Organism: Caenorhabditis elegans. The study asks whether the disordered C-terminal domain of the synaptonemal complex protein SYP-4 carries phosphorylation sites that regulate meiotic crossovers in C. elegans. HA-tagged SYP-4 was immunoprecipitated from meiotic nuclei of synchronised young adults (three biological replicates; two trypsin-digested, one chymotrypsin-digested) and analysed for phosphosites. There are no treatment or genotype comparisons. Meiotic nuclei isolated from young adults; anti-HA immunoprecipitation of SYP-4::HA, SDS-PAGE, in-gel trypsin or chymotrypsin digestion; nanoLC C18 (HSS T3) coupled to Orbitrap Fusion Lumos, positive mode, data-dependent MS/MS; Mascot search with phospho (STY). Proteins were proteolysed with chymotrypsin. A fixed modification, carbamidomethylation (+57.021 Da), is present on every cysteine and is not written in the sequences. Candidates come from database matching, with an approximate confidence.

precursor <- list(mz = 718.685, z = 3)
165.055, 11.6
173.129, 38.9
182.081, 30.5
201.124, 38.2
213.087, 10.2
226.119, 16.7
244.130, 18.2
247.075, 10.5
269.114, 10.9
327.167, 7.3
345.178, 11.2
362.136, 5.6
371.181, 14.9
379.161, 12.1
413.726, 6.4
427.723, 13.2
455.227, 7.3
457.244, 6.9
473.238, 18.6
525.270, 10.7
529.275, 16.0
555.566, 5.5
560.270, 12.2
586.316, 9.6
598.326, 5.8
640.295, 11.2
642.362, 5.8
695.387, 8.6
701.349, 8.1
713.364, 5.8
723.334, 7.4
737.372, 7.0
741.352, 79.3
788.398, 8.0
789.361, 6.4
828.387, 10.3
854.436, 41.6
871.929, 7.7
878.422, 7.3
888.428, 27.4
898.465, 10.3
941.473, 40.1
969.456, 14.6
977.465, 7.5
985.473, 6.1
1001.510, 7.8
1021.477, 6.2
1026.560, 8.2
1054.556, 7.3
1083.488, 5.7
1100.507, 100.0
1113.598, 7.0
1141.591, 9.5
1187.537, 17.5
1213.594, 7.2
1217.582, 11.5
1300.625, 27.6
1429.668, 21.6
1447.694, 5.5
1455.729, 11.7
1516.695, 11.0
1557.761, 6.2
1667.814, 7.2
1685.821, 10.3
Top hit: ISPDVRGSEIMDITDKQSY
ID confidence: confident, 99%
Competing matches: n/a
PTMs: none; Molecular formula: C91H148N24O34S; Calculated monoisotopic mass: 2153.0310 Da; Intensity explained: 65%; Cleavages seen: 11 of 18; Neutral mass: 2153.033 Da; Order taken from the database: I1-S2, P3-G7, S8-E9, K16-Q17
Peak labels: y1 at 182.081; y2 at 269.114; y4 at 525.270; y5 at 640.295; y6 at 741.352; y6 2+ at 371.181; y7 at 854.436; y7 2+ at 427.723; y8 at 969.456; y9 at 1100.507; y10 at 1213.594; y12 at 1429.668; y17 2+ at 977.465; b2 at 201.124; b9 at 941.473; b10 at 1054.556; b12 at 1300.625; y3-H2O at 379.161; y6-H2O at 723.334; y9-NH3 at 1083.488; a2 at 173.129; a10 at 1026.560; PD internal at 213.087; DK internal at 244.130; MD internal at 247.075; TDK-H2O internal at 327.167; TDK internal at 345.178; TDKQ internal at 473.238